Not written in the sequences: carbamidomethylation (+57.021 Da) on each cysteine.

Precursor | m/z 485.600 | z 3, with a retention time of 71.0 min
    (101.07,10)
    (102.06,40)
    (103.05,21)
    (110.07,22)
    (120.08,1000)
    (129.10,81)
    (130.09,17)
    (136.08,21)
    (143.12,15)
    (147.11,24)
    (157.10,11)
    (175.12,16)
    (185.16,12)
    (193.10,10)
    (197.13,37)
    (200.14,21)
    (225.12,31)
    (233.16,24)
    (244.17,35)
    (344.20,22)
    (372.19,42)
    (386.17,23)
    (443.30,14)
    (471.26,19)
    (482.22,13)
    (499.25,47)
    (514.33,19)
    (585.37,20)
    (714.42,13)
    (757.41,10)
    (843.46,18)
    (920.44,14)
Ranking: {"PSSNLLEEAAAKPK": "90%"}
Modifications: none | Molecular formula: C63H107N17O22 | Matched intensity: 23% | Bonds covered: 9 of 13 | From protein: [F-actin]-monooxygenase MICAL3 (MICAL3, Q7RTP6) | Species: Homo sapiens | Measured neutral mass: 1453.778 Da | Stretches of unproven order: P1-N4, A11-K12
Marked peaks: 102.06 = immonium E; 129.10 = y1-H2O; 130.09 = y1-NH3; 147.11 = y1; 157.10 = a2; 244.17 = y2; 386.17 = b4; 443.30 = y4; 471.26 = a5; 482.22 = b5-NH3; 499.25 = b5; 514.33 = y5; 585.37 = y6; 714.42 = y7; 843.46 = y8

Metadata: Derived from Homo sapiens. The sample: material: cell line; strain: COV318. The peptides come from proteins digested with trypsin. For these spectra the fragmentation method was HCD.